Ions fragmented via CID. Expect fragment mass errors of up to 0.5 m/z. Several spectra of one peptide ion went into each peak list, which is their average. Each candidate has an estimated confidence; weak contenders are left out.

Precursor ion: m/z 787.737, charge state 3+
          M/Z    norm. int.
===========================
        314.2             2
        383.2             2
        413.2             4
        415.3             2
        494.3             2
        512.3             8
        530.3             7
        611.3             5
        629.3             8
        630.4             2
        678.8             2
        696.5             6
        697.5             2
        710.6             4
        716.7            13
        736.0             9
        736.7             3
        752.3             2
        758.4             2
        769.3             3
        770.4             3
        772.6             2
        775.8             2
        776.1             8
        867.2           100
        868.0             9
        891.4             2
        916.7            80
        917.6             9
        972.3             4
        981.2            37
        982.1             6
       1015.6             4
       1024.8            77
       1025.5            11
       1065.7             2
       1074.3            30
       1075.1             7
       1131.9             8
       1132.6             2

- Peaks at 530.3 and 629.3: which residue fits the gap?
  The gap equals 99.0 and corresponds to valine (V), which has a residue mass of 99.1.

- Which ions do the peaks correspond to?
  696.5 [y6], 736.0 [y13 2+], 867.2 [y15 2+ +FD], 916.7 [y16 2+ +V], 981.2 [y17 2+ +E], 1024.8 [y18 2+ +S], 1074.3 [y19 2+ +V], 716.7 [y19 3+], 1131.9 [y20 2+ +D], 314.2 [b3 +VDV], 530.3 [b5 +SE], 629.3 [b6 +V], 891.4 [b8 +FD], 1015.6 [y18-H2O 2+], 758.4 [b7-H2O], 630.4 [b6 M+1], 697.5 [y6 M+1]

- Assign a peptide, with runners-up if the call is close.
  VDVSEVFDNFGEIVDPNKPLK, 99%

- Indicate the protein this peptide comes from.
  rRNA biogenesis protein rrp5 (rrp5, O74835), residues 893 to 913.

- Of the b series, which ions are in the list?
  b3, b5, b6 and b8.

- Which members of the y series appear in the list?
  y6, y13, y15, y16, y17, y18, y19 and y20.